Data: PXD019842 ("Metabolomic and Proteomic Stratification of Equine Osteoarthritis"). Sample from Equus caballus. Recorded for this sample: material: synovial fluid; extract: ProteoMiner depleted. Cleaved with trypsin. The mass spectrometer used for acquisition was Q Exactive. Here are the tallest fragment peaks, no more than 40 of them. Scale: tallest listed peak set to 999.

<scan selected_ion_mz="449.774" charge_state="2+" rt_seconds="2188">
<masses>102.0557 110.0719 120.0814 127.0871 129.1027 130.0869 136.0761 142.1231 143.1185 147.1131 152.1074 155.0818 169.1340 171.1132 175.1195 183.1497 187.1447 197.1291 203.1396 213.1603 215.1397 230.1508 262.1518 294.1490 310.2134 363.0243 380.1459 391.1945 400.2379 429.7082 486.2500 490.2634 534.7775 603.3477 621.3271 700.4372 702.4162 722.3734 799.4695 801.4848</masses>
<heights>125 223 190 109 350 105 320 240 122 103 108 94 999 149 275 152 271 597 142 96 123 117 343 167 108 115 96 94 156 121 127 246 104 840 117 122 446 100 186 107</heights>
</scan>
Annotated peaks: y1 = 175.1195 | y2 = 262.1518 | y3 = 391.1945 | y4 = 490.2634 | y5 = 603.3477 | y6 = 702.4162 | y7 = 799.4695 | y7++ = 400.2379 | b2 = 197.1291 | a2 = 169.1340 | internal-VL = 213.1603 | internal-PVL = 310.2134 | immonium E = 102.0557
Top hit: VPVLVESR
Match confidence: very strong
Explained intensity: 52%
Backbone bonds with an ion: 7 of 7
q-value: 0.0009
Protein match: Sulfhydryl oxidase (QSOX1, A0A9L0S1K0)
Residues: 257-264
Organism: Equus caballus